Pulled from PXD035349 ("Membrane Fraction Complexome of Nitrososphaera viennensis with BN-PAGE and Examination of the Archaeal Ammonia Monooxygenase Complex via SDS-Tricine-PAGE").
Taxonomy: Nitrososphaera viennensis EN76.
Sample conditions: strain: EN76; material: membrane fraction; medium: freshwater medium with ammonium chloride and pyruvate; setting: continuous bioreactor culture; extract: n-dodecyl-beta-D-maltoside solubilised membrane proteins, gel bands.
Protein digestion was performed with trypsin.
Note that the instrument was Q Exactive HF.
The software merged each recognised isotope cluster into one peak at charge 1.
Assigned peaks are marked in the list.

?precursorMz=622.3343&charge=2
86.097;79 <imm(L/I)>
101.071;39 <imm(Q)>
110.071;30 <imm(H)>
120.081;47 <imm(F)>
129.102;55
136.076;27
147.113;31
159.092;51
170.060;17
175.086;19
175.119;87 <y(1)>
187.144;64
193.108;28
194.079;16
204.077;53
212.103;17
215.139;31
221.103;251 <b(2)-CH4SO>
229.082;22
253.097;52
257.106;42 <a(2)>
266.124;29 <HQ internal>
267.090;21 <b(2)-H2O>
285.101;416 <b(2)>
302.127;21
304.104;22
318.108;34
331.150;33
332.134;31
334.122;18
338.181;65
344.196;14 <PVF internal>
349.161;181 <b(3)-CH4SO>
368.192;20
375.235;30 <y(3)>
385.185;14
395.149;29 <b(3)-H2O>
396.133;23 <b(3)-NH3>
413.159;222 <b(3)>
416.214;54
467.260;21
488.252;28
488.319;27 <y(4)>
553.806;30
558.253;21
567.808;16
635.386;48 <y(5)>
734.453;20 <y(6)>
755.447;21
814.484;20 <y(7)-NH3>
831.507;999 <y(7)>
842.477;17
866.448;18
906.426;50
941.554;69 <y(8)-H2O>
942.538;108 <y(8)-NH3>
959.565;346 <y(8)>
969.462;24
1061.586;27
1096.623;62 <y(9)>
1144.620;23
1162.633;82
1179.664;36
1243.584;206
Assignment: M(+15.99)HQPVFLSIR [99%]
Modifications: oxidation on M1; Calculated monoisotopic mass: 1242.6543 Da; Matched intensity: 70%; Bond coverage: 8 of 9; Protein: histidine kinase (NVIE_026350, A0A060HK76); Protein positions: 1-10